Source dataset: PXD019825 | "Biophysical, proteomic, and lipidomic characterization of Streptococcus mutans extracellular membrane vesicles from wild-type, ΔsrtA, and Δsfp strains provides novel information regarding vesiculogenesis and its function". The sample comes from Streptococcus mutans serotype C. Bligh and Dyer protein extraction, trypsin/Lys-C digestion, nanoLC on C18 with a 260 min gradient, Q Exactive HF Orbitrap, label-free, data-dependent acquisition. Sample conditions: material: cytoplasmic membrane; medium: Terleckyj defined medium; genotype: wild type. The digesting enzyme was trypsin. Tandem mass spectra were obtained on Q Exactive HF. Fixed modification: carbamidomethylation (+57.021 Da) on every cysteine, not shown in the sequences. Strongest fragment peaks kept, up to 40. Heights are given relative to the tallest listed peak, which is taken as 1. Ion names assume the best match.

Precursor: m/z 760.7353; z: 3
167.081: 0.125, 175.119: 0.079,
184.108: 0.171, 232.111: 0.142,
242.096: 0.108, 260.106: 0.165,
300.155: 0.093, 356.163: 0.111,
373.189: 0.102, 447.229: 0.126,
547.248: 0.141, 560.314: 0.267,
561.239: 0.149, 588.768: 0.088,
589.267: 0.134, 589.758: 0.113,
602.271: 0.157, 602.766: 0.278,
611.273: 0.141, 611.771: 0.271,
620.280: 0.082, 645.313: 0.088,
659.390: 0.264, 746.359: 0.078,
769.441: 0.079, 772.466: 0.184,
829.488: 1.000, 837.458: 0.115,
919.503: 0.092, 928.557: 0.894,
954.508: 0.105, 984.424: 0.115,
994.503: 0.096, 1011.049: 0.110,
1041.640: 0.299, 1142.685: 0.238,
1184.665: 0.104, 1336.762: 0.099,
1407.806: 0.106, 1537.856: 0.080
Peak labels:
175.119: y1
447.229: y4
560.314: y5
772.466: y7
829.488: y8
928.557: y9
1041.640: y10
1142.685: y11
1336.762: y13
1407.806: y14
837.458: y16++
954.508: y18++
1011.049: y19++
260.106: b2
373.189: b3
620.280: b11++
242.096: b2-H2O
356.163: b3-NH3
984.424: b9-NH3
561.239: b10-NH3++
611.273: b11-H2O++
611.771: b11-NH3++
746.359: b14-NH3++
232.111: a2
Candidates, best first:
#1 QMIAYHEAGHTIVGLVLSNAR: 99%
Formula: C100H162N30O29S | Theoretical neutral mass: 2279.1845 Da | Matched intensity: 71% | Bond coverage: 13 of 20 | Protein match: ATP-dependent zinc metalloprotease FtsH (ftsH, A0AAX1K1F0) | Residues: 443-463 | Precursor neutral mass: 2279.184 Da | Order not fixed by the main ion series: Q1-M2, A4-Y5, H6-E7, G9-H10, L15-V16, S18-A20